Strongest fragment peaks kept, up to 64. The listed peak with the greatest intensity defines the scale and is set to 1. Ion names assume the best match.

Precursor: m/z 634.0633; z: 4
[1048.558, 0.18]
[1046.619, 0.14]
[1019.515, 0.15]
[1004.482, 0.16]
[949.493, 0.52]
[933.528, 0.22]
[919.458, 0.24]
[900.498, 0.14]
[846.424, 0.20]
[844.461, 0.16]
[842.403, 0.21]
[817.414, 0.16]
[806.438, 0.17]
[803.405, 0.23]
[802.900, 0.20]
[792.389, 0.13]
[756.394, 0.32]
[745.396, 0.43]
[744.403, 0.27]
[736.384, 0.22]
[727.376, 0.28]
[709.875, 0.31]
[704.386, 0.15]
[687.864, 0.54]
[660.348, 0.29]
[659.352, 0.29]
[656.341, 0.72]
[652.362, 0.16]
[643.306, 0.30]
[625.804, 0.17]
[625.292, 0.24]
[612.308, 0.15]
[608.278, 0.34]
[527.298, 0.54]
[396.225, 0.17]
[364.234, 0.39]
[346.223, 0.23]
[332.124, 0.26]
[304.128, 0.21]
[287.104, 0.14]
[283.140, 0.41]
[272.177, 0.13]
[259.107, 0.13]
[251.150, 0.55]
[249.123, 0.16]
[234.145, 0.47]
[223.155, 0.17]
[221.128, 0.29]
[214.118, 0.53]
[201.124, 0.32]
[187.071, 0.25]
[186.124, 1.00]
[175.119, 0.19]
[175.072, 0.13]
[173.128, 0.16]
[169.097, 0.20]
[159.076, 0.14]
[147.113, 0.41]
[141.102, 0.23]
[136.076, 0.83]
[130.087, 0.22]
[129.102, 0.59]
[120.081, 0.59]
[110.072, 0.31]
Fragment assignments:
y1+: 147.113
y2+: 234.145
y6+: 704.386
y8+: 933.528
y9+: 1046.619
y11++: 652.362
y12++: 709.875
y13++: 745.396
y14++: 802.900
y15++: 846.424
b2+: 251.150
b3+: 364.234
b4+: 527.298
b5+: 656.341
b6+: 727.376
b7+: 842.403
y1-H2O+: 129.102
y1-NH3+: 130.087
y13-H2O++: 736.384
b3-H2O+: 346.223
a2+: 223.155
imm(H): 110.072
imm(Y): 136.076
y14++ M+1: 803.405
Ranked matches:
1) HLIYEADSDADEQLTKDEILSK, confident, 99%
Modified residues: none | Formula: C109H173N27O42 | Precursor mass error: +0.4 ppm | Intensity explained: 44% | Backbone bonds with an ion: 15 of 21 | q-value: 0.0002 | Taxon: Tenebrio molitor | Observed mass: 2532.224 Da

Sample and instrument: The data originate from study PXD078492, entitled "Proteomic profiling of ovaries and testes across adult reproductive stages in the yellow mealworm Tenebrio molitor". The origin of the sample is Tenebrio molitor. Sample conditions: material: ovary; time: 1 days post-eclosion. Proteins were subjected to digestion with trypsin. MS instrument: Q Exactive HF | fragmentation: HCD.